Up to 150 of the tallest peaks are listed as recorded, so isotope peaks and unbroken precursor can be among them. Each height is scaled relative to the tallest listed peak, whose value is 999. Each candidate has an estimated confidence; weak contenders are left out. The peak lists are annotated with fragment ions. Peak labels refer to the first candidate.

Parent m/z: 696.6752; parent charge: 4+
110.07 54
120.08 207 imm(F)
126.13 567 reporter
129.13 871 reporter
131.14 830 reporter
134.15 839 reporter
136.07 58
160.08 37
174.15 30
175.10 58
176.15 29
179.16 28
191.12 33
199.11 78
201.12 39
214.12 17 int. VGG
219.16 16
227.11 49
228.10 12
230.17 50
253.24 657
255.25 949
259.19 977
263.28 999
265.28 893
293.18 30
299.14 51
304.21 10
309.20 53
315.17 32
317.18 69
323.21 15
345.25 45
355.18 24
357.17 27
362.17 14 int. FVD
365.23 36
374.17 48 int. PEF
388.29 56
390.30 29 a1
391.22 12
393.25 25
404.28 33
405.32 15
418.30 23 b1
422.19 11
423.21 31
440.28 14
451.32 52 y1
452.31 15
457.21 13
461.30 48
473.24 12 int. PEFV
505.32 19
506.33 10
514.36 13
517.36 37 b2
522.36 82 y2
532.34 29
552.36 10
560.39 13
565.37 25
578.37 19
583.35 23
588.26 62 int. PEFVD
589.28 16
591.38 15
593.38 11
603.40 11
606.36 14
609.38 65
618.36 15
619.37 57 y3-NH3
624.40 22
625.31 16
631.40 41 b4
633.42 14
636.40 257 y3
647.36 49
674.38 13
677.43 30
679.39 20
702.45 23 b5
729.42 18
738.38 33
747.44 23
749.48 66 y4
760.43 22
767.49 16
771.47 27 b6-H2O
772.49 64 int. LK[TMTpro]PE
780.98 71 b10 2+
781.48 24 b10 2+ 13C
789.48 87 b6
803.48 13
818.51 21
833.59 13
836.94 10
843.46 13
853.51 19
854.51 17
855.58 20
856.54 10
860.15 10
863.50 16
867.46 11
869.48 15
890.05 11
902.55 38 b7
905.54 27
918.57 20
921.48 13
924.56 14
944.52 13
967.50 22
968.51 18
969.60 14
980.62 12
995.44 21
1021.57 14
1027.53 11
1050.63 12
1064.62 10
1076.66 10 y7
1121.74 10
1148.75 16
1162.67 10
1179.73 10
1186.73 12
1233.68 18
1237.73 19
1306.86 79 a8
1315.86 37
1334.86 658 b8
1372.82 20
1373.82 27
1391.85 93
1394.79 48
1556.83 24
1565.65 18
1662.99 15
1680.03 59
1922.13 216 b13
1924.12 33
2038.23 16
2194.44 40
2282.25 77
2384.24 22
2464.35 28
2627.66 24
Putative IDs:
#1 [TMTpro]-LVGGASLK[TMTpro]PEFVDIINAK[TMTpro] (prob. 0.99)
Modified residues: a TMTpro tag on the N-terminus, a TMTpro tag on K8 and a TMTpro tag on K18
Chemical formula: C110[13C]21H218N24[15N]6O34
Intensity explained: 42%
Cleavages seen: 14 of 17
Neutral mass: 2782.672 Da
Peptide ends: one end was not made by the enzyme

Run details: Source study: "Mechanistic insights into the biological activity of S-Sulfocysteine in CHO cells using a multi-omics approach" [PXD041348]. Organism: Cricetulus griseus. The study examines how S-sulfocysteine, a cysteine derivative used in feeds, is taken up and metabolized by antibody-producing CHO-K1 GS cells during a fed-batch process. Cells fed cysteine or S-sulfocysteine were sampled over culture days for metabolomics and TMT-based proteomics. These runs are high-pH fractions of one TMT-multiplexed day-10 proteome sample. Sample conditions: run type: fraction series; strain: CHO-K1 GS; material: cells; extract: tryptic peptides, high pH reversed-phase fraction; fraction: fraction 4. Enzyme: trypsin. Instrument of acquisition: timsTOF Pro.